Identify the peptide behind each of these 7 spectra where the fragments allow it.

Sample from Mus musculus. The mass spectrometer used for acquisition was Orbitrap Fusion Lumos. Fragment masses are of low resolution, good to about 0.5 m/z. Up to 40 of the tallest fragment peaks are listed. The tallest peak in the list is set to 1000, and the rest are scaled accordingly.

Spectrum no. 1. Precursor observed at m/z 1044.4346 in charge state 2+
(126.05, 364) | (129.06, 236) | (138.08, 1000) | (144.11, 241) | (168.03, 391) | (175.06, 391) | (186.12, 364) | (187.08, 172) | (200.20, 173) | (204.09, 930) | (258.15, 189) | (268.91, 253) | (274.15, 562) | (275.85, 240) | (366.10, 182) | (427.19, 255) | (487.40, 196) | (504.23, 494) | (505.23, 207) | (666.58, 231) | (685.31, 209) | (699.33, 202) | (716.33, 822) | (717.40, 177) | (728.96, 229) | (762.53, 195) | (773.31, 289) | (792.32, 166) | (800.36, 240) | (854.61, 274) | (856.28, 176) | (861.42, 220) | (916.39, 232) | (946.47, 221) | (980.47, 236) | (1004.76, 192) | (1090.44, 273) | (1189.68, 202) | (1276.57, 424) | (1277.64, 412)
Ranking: no confident match

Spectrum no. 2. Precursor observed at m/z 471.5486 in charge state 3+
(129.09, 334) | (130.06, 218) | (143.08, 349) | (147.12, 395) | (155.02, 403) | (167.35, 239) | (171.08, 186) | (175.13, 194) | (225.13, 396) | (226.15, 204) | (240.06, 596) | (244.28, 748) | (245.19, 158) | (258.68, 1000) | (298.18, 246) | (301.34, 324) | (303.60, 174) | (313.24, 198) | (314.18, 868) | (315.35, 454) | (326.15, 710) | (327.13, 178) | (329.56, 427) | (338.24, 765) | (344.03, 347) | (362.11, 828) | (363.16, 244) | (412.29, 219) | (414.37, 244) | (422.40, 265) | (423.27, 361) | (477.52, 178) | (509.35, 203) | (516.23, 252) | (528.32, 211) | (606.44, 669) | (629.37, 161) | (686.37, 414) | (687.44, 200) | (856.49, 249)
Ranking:
- HSHPGLGTSQS[+79.9663]PK, low, 45%
- HSHPGLGTS[+79.9663]QSPK, very low, 30%
- HSHPGLGT[+79.9663]SQSPK, very low, 20%
Labelled peaks for the first candidate:
147.12  y(1) +K
244.28  y(2) +P
225.13  b(2) +HS
362.11  b(3) +H
516.23  b(5) +PG
258.68  b(5) 2+
686.37  b(7) +LG
129.09  y(1)-H2O
313.24  y(3)-H3PO4
528.32  y(5)-H3PO4
477.52  y(10)-H3PO4 2+ or y(9) 2+
856.49  y(9)-H3PO4 or b(9)-H2O
363.16  b(3) isotope
687.44  b(7) isotope

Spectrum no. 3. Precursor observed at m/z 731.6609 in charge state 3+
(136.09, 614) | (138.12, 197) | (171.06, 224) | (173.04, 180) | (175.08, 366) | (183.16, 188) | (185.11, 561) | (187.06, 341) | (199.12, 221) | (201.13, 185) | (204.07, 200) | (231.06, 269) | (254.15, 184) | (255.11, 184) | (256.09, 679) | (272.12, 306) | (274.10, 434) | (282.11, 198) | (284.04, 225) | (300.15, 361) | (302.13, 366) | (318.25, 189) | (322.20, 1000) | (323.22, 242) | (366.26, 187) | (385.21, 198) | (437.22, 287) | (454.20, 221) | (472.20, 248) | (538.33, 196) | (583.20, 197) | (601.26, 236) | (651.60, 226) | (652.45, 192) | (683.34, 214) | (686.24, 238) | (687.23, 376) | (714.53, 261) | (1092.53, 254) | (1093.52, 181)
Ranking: not identified

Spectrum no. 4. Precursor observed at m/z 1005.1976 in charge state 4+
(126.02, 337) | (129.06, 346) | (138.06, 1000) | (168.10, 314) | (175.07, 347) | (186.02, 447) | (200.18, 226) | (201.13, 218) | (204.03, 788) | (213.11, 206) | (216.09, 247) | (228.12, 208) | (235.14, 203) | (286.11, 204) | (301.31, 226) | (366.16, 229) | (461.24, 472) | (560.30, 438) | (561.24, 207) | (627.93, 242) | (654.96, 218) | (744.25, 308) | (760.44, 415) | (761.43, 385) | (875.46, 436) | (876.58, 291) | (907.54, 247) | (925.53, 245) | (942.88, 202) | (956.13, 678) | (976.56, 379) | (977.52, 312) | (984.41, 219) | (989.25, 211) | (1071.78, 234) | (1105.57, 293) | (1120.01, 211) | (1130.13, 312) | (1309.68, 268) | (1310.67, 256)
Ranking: unassigned

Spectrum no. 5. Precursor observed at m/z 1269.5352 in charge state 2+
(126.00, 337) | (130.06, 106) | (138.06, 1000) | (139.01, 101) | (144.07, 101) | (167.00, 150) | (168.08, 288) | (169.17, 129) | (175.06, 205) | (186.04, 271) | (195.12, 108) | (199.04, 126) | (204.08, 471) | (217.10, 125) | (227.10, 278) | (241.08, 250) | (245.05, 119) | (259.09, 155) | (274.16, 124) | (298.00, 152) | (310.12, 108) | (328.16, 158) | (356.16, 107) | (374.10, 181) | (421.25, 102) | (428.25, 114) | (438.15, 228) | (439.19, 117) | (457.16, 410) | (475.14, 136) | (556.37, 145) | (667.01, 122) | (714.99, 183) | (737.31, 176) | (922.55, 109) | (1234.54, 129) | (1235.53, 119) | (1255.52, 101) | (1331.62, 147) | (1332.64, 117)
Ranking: unknown

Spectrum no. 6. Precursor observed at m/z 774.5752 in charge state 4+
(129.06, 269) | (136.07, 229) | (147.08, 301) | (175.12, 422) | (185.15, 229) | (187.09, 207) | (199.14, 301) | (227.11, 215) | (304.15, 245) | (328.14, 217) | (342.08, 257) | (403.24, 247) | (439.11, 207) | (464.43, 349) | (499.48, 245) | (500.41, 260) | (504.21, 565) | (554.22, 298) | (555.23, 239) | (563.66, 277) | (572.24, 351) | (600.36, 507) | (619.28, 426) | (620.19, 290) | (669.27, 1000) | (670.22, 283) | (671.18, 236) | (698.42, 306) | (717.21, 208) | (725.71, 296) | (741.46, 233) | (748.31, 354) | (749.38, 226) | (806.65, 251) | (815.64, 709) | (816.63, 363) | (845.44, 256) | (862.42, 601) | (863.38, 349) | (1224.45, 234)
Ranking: no peptide assigned

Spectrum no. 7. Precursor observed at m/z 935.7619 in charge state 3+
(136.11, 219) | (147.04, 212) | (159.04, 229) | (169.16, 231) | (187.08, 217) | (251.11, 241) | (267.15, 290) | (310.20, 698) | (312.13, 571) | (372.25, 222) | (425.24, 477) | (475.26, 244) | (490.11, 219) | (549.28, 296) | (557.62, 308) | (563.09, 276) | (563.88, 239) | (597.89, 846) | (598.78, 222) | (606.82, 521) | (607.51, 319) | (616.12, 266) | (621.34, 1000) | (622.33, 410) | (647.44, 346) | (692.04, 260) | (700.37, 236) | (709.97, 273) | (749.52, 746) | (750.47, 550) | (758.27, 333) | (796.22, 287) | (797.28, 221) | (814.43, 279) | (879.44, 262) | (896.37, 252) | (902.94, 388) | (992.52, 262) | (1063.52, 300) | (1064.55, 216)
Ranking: not identified